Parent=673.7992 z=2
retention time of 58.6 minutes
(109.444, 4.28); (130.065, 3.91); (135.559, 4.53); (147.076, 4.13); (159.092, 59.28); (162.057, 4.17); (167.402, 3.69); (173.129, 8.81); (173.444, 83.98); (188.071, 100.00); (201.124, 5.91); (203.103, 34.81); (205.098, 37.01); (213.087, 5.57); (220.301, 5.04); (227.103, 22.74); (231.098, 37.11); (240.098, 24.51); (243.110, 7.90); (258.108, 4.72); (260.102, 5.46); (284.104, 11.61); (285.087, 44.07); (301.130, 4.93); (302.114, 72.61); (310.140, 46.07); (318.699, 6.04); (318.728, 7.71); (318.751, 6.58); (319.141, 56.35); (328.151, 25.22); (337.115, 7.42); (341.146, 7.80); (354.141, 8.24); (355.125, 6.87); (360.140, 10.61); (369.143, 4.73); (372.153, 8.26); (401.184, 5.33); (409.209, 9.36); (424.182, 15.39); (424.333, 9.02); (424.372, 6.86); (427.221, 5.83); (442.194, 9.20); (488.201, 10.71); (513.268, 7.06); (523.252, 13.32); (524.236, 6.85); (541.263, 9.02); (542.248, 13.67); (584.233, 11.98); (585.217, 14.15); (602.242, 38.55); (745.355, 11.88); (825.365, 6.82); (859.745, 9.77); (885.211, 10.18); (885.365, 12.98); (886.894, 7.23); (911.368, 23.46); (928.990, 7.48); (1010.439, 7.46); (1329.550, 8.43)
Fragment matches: 159.092 [W immonium], 203.103 [a2], 205.098 [y1], 213.087 [b2-H2O], 231.098 [b2], 301.130 [y2-H2O], 302.114 [y2-NH3], 310.140 [int PET-H2O], 319.141 [y2], 328.151 [int PET], 341.146 [int NPE], 354.141 [int EQN-H2O], 360.140 [b3], 372.153 [int EQN], 401.184 [y3-NH3], 427.221 [int PETV], 442.194 [int NPET], 488.201 [b4], 541.263 [int PETVN], 584.233 [b5-H2O], 585.217 [b5-NH3], 602.242 [b5], 745.355 [y6], 911.368 [b8-H2O], 1010.439 [b9-H2O]
Assignment: TEEQNPETVNW, high, 99%
Modified residues: none | Chemical formula: C57H83N15O23 | Precursor mass error: +3.9 ppm | Intensity explained: 51% | Cleavages seen: 6 of 10 | Protein match: Sorting nexin-16 (SNX16, P57768) | Location: 93-103

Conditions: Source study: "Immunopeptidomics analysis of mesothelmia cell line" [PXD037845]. Sample organism: Homo sapiens. Protease digestion: not performed. What were the spectra measured on? Orbitrap Fusion.